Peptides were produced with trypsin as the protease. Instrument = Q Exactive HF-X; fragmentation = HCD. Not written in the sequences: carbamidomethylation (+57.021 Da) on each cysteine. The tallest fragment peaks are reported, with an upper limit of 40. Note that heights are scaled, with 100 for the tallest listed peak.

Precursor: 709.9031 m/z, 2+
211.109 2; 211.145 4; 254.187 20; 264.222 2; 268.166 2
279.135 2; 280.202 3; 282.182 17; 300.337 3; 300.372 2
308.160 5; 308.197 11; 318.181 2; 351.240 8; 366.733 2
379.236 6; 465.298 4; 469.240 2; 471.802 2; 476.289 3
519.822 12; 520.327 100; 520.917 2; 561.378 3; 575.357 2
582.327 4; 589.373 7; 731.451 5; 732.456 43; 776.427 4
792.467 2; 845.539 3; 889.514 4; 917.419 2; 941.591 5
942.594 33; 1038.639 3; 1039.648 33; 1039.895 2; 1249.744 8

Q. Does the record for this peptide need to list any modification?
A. Yes. On the peptide: phosphorylation on S2 and a SILAC label on K13.

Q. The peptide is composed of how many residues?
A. The peptide is 13 residues long.

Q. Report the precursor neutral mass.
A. With 1.00728 as the proton mass, (m/z − 1.00728) × 2 = 1417.792 Da.

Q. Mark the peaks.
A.
- 211.145: int LP
- 264.222: y2
- 268.166: int PAV
- 282.182: b3-H3PO4
- 308.197: int LPP
- 366.733: y7(2+)
- 379.236: b4-H3PO4
- 465.298: y4
- 469.240: int PAVSN
- 471.802: y9(2+)
- 476.289: b5-H3PO4
- 520.327: y10(2+)
- 575.357: int PPIPAV
- 582.327: int PAVSNI
- 589.373: b6-H3PO4
- 732.456: y7
- 845.539: y8
- 942.594: y9
- 1039.648: y10

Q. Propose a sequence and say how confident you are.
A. VS[+79.9663]LPPIPAVSNIK[+4.0251]
How sure: 0.99

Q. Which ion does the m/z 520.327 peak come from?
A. At m/z 520.327: y10(2+), corresponding to the last 10 residues (PPIPAVSNIK), charge 2+.